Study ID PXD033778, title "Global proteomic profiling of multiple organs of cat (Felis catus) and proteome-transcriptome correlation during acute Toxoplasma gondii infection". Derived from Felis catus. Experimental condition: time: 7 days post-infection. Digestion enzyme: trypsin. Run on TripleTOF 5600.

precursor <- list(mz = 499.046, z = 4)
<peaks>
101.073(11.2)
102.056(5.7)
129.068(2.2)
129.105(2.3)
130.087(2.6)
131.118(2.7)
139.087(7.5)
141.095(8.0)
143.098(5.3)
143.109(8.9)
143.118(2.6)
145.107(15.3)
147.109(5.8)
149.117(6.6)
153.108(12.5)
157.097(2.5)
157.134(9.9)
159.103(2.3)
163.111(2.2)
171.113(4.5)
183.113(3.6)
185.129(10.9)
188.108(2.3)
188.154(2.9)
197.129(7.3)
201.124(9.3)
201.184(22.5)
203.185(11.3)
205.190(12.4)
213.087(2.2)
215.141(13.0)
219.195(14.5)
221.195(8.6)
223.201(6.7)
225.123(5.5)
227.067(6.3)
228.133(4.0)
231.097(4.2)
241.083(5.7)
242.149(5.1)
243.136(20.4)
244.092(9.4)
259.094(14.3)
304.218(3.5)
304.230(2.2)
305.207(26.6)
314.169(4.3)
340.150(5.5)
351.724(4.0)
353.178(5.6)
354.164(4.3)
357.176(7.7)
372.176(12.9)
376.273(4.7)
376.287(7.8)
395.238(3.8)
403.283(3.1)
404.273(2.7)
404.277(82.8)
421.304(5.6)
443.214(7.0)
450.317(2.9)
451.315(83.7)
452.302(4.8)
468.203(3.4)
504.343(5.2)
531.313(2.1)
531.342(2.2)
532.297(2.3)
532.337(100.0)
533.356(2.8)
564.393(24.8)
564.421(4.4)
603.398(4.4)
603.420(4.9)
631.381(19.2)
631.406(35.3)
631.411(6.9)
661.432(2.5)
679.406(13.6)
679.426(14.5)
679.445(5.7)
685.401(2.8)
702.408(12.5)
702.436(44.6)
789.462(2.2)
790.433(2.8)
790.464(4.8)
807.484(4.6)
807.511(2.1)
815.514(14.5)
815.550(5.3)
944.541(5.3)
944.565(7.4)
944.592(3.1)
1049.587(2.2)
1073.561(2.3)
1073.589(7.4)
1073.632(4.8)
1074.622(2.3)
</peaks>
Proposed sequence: (+304.21)-VQVALEELQDLK(+304.21)
Assignment confidence: 99%
PTMs: an iTRAQ 8-plex tag on the N-terminus and an iTRAQ 8-plex tag on K12
Intensity explained: 54%
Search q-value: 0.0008
Source protein: AAA+ ATPase domain-containing protein (DYNC1H1, A0ABI7XU61)
Position in protein: 1319-1330
Taxon: Felis catus
Neutral mass: 1992.155 Da
Stretches of unproven order: none
Fragment ions: internal VA-CO = 143.118, internal AL-CO = 157.134, internal VA = 171.113, internal AL = 185.129, internal QV = 228.133, internal LQ = 242.149, internal QD = 244.092, internal ALE = 314.169, internal LEE-H2O = 354.164, internal LQD = 357.176, internal LEE = 372.176, a1 = 376.287, y4-H2O++ = 395.238, b1 = 404.277, internal ALEE = 443.214, y1 = 451.315, a2 = 504.343, b2 = 532.337, y2 = 564.393, a3 = 603.420, b3 = 631.406, y3 = 679.426, b4-NH3 = 685.401, b4 = 702.436, y4-H2O = 789.462, y4-NH3 = 790.464, y4 = 807.484, b5 = 815.514, b6 = 944.565, b7 = 1073.589